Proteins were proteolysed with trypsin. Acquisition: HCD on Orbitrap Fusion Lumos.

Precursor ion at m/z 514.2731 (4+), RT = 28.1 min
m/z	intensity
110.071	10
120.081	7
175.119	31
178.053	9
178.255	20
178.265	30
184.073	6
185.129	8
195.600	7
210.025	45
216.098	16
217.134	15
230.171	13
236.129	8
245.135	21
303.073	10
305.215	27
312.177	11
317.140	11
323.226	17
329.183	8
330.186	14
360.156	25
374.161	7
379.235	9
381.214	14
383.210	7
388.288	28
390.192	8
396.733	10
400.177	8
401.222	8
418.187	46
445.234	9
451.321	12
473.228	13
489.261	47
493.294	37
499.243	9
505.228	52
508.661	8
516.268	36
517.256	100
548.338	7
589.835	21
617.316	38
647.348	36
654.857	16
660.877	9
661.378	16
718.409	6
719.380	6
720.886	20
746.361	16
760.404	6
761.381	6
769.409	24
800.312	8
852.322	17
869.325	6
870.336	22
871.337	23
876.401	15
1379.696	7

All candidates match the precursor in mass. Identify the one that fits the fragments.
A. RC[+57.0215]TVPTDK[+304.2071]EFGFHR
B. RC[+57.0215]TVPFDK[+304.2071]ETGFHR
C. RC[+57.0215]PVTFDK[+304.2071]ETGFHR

The answer is RC[+57.0215]TVPFDK[+304.2071]ETGFHR, option B. Matched b and y fragment ions: 8 for A, 16 for B and 13 for C.

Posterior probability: 0.99
Peak identities:
110.07  Imm-H
120.08  Imm-F
175.12  y1
305.22  whole tag
312.18  y2
317.14  b2
360.16  internal PFD
390.19  a3
400.18  b3-H2O
418.19  b3
489.26  a4
499.24  b4-H2O
516.27  y4
517.26  b4
548.34  internal DK[+304.2071]
589.84  y7++
617.32  y5
647.35  y8++
654.86  b8++
719.38  b9++
720.89  y9++
746.36  y6
760.40  y10-H2O++
761.38  b6
769.41  y10++
876.40  b7